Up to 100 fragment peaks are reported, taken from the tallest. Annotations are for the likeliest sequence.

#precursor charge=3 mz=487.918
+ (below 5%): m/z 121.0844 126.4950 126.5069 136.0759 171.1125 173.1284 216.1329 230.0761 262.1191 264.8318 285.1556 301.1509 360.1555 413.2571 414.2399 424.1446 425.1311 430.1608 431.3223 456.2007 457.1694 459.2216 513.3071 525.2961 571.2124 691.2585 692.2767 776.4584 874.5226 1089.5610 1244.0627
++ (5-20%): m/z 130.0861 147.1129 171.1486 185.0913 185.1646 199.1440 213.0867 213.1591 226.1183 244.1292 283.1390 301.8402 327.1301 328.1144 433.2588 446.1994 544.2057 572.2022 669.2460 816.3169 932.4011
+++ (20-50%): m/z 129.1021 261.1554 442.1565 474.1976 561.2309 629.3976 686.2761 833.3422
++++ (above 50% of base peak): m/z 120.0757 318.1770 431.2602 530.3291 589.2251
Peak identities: y1 147.1129; y2 261.1554; y3 318.1770; y4 431.2602; y4 2+ 216.1329; y5 530.3291; y6 629.3976; y7 776.4584; b2 213.0867; b3 328.1144; b4 442.1565; b5 589.2251; b6 686.2761; b7 833.3422; y1-H2O 129.1021; y1-NH3 130.0861; y2-NH3 244.1292; y3-NH3 301.1509; y5-NH3 513.3071; b4-H2O 424.1446; b4-NH3 425.1311; b5-H2O 571.2124; b5-NH3 572.2022; b6-NH3 669.2460; b7-NH3 816.3169; a2 185.0913; a5 561.2309; internal LG 171.1125; internal VV-CO 171.1486; internal VL-CO 185.1646; internal VV 199.1440; internal VL 213.1591; internal DN 230.0761; internal NF 262.1191; internal LGN 285.1556; internal PDN 327.1301; internal PDNF 474.1976
Possible peptides:
  DPDNFPFVVLGNK (very strong, 99%)
Modified residues: none; Share of listed intensity explained: 80%; Backbone bonds with an ion: 11 of 12; Protein match: Uncharacterized protein (SMACR_02569, A0A8S8ZWY1); Location: 114-126; Species: Sordaria macrospora; Neutral mass: 1460.732 Da; Order not shown by the fragments: D1-P2

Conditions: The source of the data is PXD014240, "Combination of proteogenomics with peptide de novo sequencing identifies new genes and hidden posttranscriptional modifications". Organism: Sordaria macrospora. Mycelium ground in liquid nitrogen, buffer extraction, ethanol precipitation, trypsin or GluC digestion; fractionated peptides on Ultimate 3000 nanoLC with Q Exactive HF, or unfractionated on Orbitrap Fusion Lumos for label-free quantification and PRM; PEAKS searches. Recorded for this sample: strain: R19027 (wild type); genotype: wild type; genome: PRJNA391581; material: mycelium; time: 7 days; medium: BMM liquid medium; method: trypsin digestion, pH 8. The protease used was trypsin.